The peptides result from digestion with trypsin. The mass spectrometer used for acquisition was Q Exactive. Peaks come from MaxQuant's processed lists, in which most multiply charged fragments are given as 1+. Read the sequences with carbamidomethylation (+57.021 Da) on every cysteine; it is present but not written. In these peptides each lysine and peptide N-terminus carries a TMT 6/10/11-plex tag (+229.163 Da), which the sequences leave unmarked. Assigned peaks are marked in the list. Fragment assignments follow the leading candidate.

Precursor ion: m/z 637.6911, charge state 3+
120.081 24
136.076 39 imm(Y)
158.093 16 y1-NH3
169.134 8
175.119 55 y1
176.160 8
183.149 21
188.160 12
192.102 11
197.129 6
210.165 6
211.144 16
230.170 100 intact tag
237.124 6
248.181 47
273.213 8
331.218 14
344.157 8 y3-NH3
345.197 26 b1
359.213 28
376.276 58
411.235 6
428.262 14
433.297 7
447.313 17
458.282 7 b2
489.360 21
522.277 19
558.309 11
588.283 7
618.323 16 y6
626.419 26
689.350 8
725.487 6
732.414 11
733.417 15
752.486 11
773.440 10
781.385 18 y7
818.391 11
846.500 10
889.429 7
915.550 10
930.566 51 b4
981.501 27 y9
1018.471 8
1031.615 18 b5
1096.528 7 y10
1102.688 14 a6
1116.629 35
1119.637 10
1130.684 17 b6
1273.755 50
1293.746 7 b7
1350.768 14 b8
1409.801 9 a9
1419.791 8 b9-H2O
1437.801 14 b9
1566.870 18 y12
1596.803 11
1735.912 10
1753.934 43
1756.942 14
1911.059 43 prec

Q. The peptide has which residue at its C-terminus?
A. R (arginine).

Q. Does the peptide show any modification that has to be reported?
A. The answer is no.

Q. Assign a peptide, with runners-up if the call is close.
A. DIKDTVYGSLGER [confident]

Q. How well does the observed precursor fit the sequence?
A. The theoretical m/z is 637.6911, which gives an error of 0.0 ppm.